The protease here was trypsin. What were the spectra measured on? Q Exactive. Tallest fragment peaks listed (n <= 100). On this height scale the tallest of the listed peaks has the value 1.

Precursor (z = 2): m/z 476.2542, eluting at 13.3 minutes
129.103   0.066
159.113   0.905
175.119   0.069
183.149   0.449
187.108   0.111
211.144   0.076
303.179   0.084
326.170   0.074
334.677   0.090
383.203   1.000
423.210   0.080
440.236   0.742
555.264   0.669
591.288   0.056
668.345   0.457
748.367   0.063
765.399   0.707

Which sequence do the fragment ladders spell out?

With m/z 476.2542 and charge 2+, the precursor has a neutral mass of 950.494 Da.

y fragments, read from the C-terminus, starting with one water and one proton (19.018):
y1 175.119: +156.101 = R
y2 303.179: +128.060 = Q
y3 440.236: +137.057 = H
y4 555.264: +115.028 = D
y5 668.345: +113.081 = L/I
y6 765.399: +97.054 = P
The whole peptide (MH+) lies 186.10 above the last y ion, matching a gap consistent with S + V

Reading, N- to C-terminus: {186.10}PLDHQR (unresolved stretches are given as masses). L stands for leucine or isoleucine, which have the same mass.

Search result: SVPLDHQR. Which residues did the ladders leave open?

186.10: SV, 186.100 by calculation
Calculated mass 950.493 Da; observed 950.494 Da.

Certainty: confident, 99%
Interpreted peaks: 383.203 [y6++], 159.113 [a2], 440.236 [y3], 765.399 [y6], 555.264 [y4], 668.345 [y5], 183.149 [internal-PL-CO], 187.108 [b2], 334.677 [y5++], 303.179 [y2], 423.210 [y3-NH3], 211.144 [internal-PL], 326.170 [internal-PLD], 175.119 [y1], 748.367 [y6-NH3], 591.288 [internal-PLDHQ]